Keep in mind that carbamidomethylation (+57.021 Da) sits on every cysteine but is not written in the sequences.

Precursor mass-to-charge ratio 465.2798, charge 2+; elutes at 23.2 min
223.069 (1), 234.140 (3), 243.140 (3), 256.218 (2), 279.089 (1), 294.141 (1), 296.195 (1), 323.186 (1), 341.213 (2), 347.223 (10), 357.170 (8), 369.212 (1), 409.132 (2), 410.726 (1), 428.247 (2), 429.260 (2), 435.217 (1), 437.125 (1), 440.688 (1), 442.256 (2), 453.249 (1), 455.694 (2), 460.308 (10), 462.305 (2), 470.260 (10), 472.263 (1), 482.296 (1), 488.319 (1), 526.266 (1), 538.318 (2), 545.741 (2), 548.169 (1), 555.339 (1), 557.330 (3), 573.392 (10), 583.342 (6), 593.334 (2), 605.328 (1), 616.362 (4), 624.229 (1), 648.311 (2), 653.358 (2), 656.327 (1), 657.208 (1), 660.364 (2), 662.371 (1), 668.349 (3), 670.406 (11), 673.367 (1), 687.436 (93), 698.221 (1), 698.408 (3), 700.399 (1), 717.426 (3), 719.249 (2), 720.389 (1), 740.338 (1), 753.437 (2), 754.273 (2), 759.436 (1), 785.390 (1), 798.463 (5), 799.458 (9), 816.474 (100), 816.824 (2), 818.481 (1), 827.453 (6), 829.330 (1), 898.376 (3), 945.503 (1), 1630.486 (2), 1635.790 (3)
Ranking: {"IENILISK": "99%"}
Modified residues: none; Molecular formula: C42H76N10O13; Monoisotopic mass: 928.5593 Da; Mass error: -15.4 ppm; Matched intensity: 73%; Bonds covered: 6 of 7; Species: Periconia digitata; Stretches of unproven order: S7-K8
Peaks accounted for:
234.14 → y2
347.22 → y3
460.31 → y4
573.39 → y5
687.44 → y6
816.47 → y7
357.17 → b3
470.26 → b4
583.34 → b5
670.41 → y6-NH3
798.46 → y7-H2O
799.46 → y7-NH3
341.21 → int(NIL)

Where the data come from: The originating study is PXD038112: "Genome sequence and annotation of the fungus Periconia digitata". The sample derives from Periconia digitata. The sample: strain: Y3 (CNCM I-4278); material: mycelium. Cleaved with trypsin. The spectra were recorded on timsTOF Pro.